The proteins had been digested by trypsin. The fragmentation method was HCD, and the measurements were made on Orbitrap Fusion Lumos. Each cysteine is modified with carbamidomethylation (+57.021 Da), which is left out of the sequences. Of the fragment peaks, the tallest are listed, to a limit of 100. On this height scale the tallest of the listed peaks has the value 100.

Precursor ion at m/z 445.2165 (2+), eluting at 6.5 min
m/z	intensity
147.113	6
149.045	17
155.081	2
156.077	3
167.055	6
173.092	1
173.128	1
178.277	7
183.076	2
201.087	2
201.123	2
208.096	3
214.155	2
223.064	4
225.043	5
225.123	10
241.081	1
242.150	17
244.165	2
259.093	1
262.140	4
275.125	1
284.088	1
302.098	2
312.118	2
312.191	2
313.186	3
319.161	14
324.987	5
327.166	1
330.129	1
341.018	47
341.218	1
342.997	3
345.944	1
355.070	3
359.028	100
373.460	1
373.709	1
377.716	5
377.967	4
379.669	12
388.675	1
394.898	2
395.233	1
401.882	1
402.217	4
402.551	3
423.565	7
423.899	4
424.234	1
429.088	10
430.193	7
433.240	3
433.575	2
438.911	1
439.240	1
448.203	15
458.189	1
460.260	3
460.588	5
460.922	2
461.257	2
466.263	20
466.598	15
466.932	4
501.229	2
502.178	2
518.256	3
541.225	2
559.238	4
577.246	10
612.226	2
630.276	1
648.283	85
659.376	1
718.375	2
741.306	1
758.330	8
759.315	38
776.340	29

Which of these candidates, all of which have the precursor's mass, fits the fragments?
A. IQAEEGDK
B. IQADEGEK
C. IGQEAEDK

A, peptide IQAEEGDK. How many b and y ions does each candidate match? 10 for A, 7 for B and 4 for C.

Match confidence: 0.99
What each peak is:
y1	147.113
int. AE-CO	173.092
int. AE-H2O	183.076
int. AE	201.087
a2	214.155
b2-NH3	225.123
int. EE-H2O	241.081
b2	242.150
int. EE	259.093
y2	262.140
int. EGD-H2O	284.088
int. EGD	302.098
int. AEE-H2O	312.118
b3	313.186
y3	319.161
int. AEE	330.129
y7-H2O++	379.669
y7++	388.675
y4-H2O	430.193
y4	448.203
int. QAEE	458.189
y5-H2O	559.238
y5	577.246
y6-H2O	630.276
y6	648.283
y7-H2O	758.330
y7-NH3	759.315
y7	776.340